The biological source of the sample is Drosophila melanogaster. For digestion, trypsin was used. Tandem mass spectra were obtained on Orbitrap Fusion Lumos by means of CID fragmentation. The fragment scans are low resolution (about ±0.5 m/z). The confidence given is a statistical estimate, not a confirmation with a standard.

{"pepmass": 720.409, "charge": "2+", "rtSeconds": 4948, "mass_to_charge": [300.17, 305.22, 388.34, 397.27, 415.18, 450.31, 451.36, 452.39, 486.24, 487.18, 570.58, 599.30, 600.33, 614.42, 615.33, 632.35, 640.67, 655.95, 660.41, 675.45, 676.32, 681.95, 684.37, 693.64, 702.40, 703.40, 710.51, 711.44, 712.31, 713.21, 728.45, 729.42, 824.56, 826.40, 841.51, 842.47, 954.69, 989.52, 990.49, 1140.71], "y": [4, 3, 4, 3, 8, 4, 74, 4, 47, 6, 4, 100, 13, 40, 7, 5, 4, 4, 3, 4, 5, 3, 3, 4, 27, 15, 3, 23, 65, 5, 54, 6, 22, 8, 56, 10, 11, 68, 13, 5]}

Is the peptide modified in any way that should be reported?
Yes, the peptide is modified: acetylation on the N-terminus and a TMTpro tag on K10.

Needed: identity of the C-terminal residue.
Lysine (K)

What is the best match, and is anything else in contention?
1) [Acetyl]-SAVDAIINYK[TMTpro], firm, 99%

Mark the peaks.
451.36 = y1+, 614.42 = y2+, 728.45 = y3+, 841.51 = y4+, 954.69 = y5+, 1140.71 = y7+, 655.95 = y9++, 300.17 = b3+, 415.18 = b4+, 486.24 = b5+, 599.30 = b6+, 712.31 = b7+, 826.40 = b8+, 989.52 = b9+, 710.51 = y3-H2O+, 824.56 = y4-NH3+, 397.27 = b4-H2O+, 684.37 = a7+, 452.39 = y1+ M+1, 487.18 = b5+ M+1, 600.33 = b6+ M+1, 615.33 = y2+ M+1, 713.21 = b7+ M+1, 729.42 = y3+ M+1, 842.47 = y4+ M+1, 990.49 = b9+ M+1

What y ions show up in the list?
y1, y2, y3, y4, y5, y7 and y9.